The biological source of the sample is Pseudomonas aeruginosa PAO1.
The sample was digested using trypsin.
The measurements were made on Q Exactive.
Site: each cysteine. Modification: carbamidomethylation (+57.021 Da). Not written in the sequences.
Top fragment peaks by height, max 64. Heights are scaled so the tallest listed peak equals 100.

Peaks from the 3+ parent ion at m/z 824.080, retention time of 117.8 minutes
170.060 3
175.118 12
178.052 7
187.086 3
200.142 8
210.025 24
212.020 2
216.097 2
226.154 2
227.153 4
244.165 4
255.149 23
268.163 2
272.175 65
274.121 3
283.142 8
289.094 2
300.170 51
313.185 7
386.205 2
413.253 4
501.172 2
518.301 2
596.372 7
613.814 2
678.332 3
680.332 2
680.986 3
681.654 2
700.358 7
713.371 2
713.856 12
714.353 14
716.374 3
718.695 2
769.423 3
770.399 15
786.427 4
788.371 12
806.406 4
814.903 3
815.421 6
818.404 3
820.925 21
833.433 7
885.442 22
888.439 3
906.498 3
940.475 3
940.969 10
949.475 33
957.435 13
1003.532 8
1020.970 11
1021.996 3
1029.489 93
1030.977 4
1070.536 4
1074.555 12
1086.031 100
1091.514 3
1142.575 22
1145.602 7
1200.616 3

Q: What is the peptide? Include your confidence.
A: WLICQETLAERLPCPAEVER (confidence 99%)

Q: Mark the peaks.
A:
1086.03  y18(2+)
1029.49  y17(2+)
272.18  a2
300.17  b2
949.48  y16(2+)
1142.58  y19(2+)
885.44  y15(2+)
820.93  y14(2+)
770.40  y13(2+)
714.35  y12(2+)+i
957.44  y8
713.86  y12(2+)
175.12  y1
1020.97  y17-NH3(2+)
940.97  y16-NH3(2+)
700.36  y6
413.25  b3
1070.54  y9
940.48  y16-H2O(2+)
818.40  precursor-NH3(3+)
274.12  int. IC
678.33  y11(2+)
613.81  y10(2+)
289.09  int. CQ
386.21  y3-NH3

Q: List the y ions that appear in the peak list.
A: y1, y6, y8, y9, y10, y11, y12, y13, y14, y15, y16, y17, y18 and y19.

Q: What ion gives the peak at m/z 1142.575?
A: m/z 1142.575, ion y19(2+), the last 19 residues (LICQETLAERLPCPAEVER), charge 2+.

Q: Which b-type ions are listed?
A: b2 and b3.